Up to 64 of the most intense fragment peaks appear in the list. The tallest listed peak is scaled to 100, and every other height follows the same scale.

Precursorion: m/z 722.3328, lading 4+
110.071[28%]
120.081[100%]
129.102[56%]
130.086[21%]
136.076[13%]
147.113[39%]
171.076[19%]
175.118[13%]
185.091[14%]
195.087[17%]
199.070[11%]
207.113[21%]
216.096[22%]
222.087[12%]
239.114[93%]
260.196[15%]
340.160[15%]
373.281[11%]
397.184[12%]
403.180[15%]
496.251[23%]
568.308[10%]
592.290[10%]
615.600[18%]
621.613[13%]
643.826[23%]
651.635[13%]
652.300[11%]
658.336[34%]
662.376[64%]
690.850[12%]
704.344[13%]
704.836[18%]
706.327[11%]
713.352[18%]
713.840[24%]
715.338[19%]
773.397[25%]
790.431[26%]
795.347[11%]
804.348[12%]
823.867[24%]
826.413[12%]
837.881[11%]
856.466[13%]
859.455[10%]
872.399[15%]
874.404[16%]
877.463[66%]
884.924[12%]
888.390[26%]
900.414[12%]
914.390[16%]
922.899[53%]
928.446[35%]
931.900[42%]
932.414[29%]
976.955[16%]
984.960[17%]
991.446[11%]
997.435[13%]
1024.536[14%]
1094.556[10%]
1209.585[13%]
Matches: {"THTGVKPYRC(+57.02)NDC(+57.02)GESFSQSSDLIK": 0.99}
Modifications: carbamidomethylation on C10 and carbamidomethylation on C13
Molecular formula: C120H188N36O43S2
Calculated monoisotopic mass: 2885.3072 Da
Error: -1.8 ppm
Matched intensity: 61%
Bond coverage: 15 of 24
Neutral mass: 2885.302 Da
Order not shown by the fragments: T1-H2, K6-D12, S20-D22
Matched peaks:
* 110.07 = immonium H
* 120.08 = immonium F
* 129.10 = y1-H2O
* 130.09 = y1-NH3
* 136.08 = immonium Y
* 147.11 = y1
* 216.10 = internal SQ
* 239.11 = b2
* 260.20 = y2
* 340.16 = b3
* 373.28 = y3
* 397.18 = b4
* 403.18 = internal SSDL
* 496.25 = b5
* 592.29 = b10-NH3^2+
* 621.61 = b16^3+
* 662.38 = y6
* 706.33 = b12-H2O^2+
* 715.34 = b12^2+
* 773.40 = y7-NH3
* 790.43 = y7
* 795.35 = b13^2+
* 823.87 = b14^2+
* 859.46 = y8-H2O
* 877.46 = y8
* 888.39 = b15^2+
* 922.90 = b16-H2O^2+
* 931.90 = b16^2+
* 1024.54 = y9

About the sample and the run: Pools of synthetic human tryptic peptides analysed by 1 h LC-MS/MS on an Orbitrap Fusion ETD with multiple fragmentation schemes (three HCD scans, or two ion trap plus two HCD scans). Fragmentation by HCD. The peptides are synthetic standards.